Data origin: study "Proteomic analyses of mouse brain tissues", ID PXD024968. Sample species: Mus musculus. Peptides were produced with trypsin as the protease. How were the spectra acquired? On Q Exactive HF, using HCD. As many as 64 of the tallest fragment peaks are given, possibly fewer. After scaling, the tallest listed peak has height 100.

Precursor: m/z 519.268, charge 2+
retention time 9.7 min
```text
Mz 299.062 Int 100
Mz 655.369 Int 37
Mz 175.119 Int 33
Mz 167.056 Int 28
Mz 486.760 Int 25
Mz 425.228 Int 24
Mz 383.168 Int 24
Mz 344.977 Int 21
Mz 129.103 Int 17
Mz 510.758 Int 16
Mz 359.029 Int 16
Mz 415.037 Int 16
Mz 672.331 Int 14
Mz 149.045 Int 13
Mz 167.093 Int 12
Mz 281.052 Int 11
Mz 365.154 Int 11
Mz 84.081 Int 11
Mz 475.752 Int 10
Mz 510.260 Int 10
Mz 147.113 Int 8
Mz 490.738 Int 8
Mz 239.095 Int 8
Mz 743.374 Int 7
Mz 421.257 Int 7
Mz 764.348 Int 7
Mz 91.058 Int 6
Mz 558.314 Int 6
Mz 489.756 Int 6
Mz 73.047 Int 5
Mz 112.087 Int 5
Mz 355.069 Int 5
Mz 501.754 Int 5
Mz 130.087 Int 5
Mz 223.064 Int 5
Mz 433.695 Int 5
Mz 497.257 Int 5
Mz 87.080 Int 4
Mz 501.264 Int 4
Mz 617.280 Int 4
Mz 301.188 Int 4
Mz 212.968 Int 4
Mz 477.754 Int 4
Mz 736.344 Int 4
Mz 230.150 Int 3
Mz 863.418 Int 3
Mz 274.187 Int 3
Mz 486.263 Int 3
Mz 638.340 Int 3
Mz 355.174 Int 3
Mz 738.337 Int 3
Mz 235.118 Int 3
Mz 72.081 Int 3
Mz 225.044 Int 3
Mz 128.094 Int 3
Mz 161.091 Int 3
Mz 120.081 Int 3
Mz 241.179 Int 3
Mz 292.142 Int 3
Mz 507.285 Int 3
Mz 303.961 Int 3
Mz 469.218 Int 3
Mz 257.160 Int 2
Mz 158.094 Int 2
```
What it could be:
1. STH[Carbamidomethyl]PHFVR (good, 90%)
Modifications: carbamidomethylation on H3; Molecular formula: C46H68N16O12; Theoretical neutral mass: 1036.5203 Da; Intensity explained: 34%; Backbone bonds with an ion: 7 of 7; Neutral mass: 1036.521 Da; Order not shown by the fragments: none
Identified fragments: y1 +R 175.119; y2 +V 274.187; y3 +F 421.257; y4 +H 558.314; y5 +P 655.369; y6^2 +H[Carbamidomethyl] 425.228; y7^2 +T 475.752; b3 +STH[Carbamidomethyl] 383.168; b5 +PH 617.280; b6 +F 764.348; b7 +V 863.418; y1-NH3 158.094; y2-NH3 257.160; y5-NH3 638.340; b3-H2O 365.154; a2 161.091; a3 355.174; precursor-H2O^2 510.260; precursor-NH3^2 510.758; imm. V 72.081; imm. R-NH3 112.087; imm. F 120.081